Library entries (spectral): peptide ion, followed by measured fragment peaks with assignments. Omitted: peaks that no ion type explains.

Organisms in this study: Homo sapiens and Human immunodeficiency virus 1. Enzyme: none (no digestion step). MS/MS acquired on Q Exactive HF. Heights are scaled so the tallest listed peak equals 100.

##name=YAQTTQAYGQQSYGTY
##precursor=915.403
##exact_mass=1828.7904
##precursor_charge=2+
m/z | Rel. Int. | annotation
136.076 | 100 | Y immonium
182.081 | 68 | y(1)
322.140 | 62 | y(3)-H2O
283.129 | 49 | y(2)
363.166 | 43 | b(3)
885.372 | 29 | y(8)-H2O
547.251 | 28 | b(5)-H2O
764.357 | 28 | b(7)
159.076 | 26 | internal GT
485.203 | 25 | y(4)-H2O
927.420 | 24 | b(8)
464.214 | 23 | b(4)
265.118 | 22 | y(2)-H2O
235.108 | 22 | b(2)
340.150 | 21 | y(3)
572.234 | 21 | y(5)-H2O
565.262 | 19 | b(5)
1309.582 | 19 | b(12)-H2O
1048.436 | 17 | y(9)-H2O
675.309 | 17 | b(6)-H2O
700.293 | 17 | y(6)-H2O
207.113 | 17 | a(2)
746.346 | 17 | b(7)-H2O
693.320 | 16 | b(6)
909.409 | 16 | b(8)-H2O
212.103 | 15 | internal QT-H2O
409.172 | 14 | internal SYGT
1066.447 | 14 | y(9)
349.151 | 14 | internal YGQ
446.203 | 14 | b(4)-H2O
1112.500 | 13 | b(10)
1119.471 | 13 | y(10)-H2O
131.081 | 13 | internal GT-CO
477.209 | 12 | internal YGQQ
230.114 | 12 | internal QT
718.304 | 11 | y(6)
402.198 | 11 | internal AQTT
910.401 | 11 | b(8)-NH3
251.102 | 10 | internal SY
301.151 | 10 | internal AQT
590.245 | 10 | y(5)
401.179 | 10 | internal GQQS
503.214 | 9 | y(4)
676.293 | 9 | b(6)-NH3
200.103 | 9 | internal AQ
903.383 | 8 | y(8)
1247.534 | 8 | y(11)-H2O
$$$$
Posterior probability: 99%

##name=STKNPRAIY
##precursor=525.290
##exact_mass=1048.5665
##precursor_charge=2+
m/z | Rel. Int. | annotation
1049.572 | 100 | parent
861.492 | 51 | y(7)
733.397 | 50 | y(6)
619.355 | 49 | y(5)
868.498 | 39 | b(8)
84.081 | 37 | K-NH3 immonium
840.501 | 28 | a(8)
86.096 | 17 | L/I immonium
851.469 | 15 | b(8)-NH3
182.081 | 14 | y(1)
431.224 | 12 | b(4)
161.092 | 11 | a(2)
189.087 | 10 | b(2)
136.075 | 9 | Y immonium
844.465 | 9 | y(7)-NH3
425.748 | 7 | b(8)-H2O 2+
962.539 | 5 | y(8)
413.214 | 4 | b(4)-H2O
317.182 | 4 | b(3)
299.171 | 4 | b(3)-H2O
516.285 | 4 | parent-H2O 2+
378.211 | 3 | b(7) 2+
755.415 | 3 | b(7)
$$$$
Posterior probability: 99%

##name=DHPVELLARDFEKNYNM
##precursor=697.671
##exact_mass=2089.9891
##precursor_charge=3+
m/z | Rel. Int. | annotation
1838.909 | 100 | y(15)
253.093 | 80 | b(2)
1821.888 | 16 | y(15)-NH3
225.098 | 15 | a(2)
2090.994 | 13 | parent
1642.781 | 8 | y(13)
235.083 | 8 | b(2)-H2O
326.171 | 5 | internal PVE
1975.974 | 5 | y(16)
1741.860 | 4 | y(14)
264.101 | 4 | y(2)
1422.700 | 4 | b(12)
1664.837 | 4 | b(14)
439.255 | 4 | internal PVEL
1513.749 | 3 | y(12)
669.303 | 3 | y(5)
1646.816 | 3 | b(14)-H2O
$$$$
Posterior probability: 99%

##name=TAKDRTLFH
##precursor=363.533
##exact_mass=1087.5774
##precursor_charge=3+
m/z | Rel. Int. | annotation
916.497 | 100 | y(7)
156.076 | 91 | y(1)
987.534 | 88 | y(8)
1088.581 | 82 | parent
110.071 | 60 | H immonium
145.097 | 44 | a(2)
86.096 | 40 | L/I immonium
788.403 | 31 | y(6)
84.081 | 25 | K-NH3 immonium
899.468 | 24 | y(7)-NH3
120.081 | 22 | F immonium
173.092 | 16 | b(2)
673.376 | 13 | y(5)
303.144 | 10 | y(2)
449.748 | 6 | y(7)-H2O 2+
970.512 | 5 | y(8)-NH3
$$$$
Posterior probability: 99%

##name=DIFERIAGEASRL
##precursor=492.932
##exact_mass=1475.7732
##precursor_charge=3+
m/z | Rel. Int. | annotation
1248.667 | 100 | y(11)
201.123 | 98 | a(2)
120.081 | 18 | F immonium
632.336 | 11 | y(6)
229.118 | 10 | b(2)
446.272 | 9 | y(4)
1101.600 | 8 | y(10)
703.372 | 8 | y(7)
661.329 | 4 | b(5)
277.118 | 3 | internal FE
486.783 | 3 | y(9) 2+
816.456 | 3 | y(8)
433.220 | 3 | internal FER
774.414 | 2 | b(6)
375.235 | 2 | y(3)
132.102 | 2 | y(1)
249.124 | 2 | internal FE-CO
159.077 | 1 | internal AS
271.176 | 1 | y(2)-NH3
185.128 | 1 | internal IA
157.134 | 1 | internal IA-CO
$$$$
Posterior probability: 99%